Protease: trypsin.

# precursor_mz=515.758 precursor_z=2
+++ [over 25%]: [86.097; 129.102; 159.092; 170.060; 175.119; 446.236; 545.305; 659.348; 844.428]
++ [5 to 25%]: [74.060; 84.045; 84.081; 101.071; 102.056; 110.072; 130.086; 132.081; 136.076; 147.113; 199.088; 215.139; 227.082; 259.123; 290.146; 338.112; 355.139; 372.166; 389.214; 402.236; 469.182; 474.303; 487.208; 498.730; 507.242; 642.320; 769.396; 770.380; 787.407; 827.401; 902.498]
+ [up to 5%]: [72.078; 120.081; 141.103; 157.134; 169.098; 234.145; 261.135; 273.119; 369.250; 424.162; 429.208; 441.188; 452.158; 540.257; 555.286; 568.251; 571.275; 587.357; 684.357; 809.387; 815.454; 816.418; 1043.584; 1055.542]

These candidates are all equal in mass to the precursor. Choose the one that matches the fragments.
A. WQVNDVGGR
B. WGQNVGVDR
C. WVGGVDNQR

Choice B (WGQNVGVDR). The b and y ions that match come to 2 for A, 9 for B and 2 for C.

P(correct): 0.99
Interpreted peaks:
84.045: Imm-Q-17
101.071: Imm-Q
159.092: Imm-W
175.119: y1
273.119: y2-17
290.146: y2
355.139: b3-17
372.166: b3
389.214: y3
429.208: y4-17
446.236: y4
469.182: b4-17
507.242: precursor-17^2+
545.305: y5
568.251: b5-17
642.320: y6-17
659.348: y6
769.396: y7-18
770.380: y7-17
787.407: y7
827.401: y8-17
844.428: y8